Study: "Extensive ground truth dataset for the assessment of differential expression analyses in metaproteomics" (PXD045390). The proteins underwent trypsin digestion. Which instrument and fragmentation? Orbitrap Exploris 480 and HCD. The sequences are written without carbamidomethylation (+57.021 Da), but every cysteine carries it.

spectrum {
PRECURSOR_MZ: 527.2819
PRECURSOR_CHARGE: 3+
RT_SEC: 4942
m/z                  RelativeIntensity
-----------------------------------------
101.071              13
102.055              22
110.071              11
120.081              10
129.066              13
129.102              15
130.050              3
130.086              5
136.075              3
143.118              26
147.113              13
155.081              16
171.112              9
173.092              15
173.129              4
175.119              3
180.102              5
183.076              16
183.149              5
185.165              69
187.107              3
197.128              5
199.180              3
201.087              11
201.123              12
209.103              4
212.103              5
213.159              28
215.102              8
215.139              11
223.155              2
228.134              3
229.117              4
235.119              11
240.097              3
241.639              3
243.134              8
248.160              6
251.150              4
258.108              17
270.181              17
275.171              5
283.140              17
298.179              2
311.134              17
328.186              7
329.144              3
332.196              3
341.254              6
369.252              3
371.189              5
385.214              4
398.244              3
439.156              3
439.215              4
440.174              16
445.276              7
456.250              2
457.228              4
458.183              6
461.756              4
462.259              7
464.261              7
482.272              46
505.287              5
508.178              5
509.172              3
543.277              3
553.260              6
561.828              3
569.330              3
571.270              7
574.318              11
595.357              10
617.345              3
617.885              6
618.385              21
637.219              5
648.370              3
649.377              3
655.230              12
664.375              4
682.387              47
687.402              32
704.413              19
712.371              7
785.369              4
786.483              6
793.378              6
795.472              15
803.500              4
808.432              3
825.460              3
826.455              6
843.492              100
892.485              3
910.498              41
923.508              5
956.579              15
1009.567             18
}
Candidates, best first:
1) EAGAEIVDISLPHTK	very strong
Chemical formula: C69H114N18O24; Mass error: -0.9 ppm; Cleavages seen: 12 of 14; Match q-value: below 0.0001; Order not shown by the fragments: E1-A2, P12-H13
Peaks accounted for: [(102.055, "a1+"), (110.071, "immonium H"), (129.102, "y1-H2O+"), (130.086, "y1-NH3+"), (147.113, "y1+"), (173.092, "a2+"), (183.076, "b2-H2O+"), (201.087, "b2+"), (240.097, "b3-H2O+"), (241.639, "y4++"), (248.160, "y2+"), (258.108, "b3+"), (298.179, "y5++"), (311.134, "b4-H2O+"), (328.186, "internal IVD"), (329.144, "b4+"), (371.189, "internal GAEI"), (398.244, "y7++"), (440.174, "b5-H2O+"), (457.228, "internal EIVD"), (458.183, "b5+"), (464.261, "y4-H2O+"), (482.272, "y4+"), (505.287, "y9++"), (543.277, "a6+"), (553.260, "b6-H2O+"), (561.828, "y10++"), (571.270, "b6+"), (595.357, "y5+"), (617.345, "y11-H2O++"), (664.375, "y6-H2O+"), (682.387, "y6+"), (785.369, "b8+"), (795.472, "y7+"), (892.485, "y8-H2O+"), (910.498, "y8+"), (1009.567, "y9+")]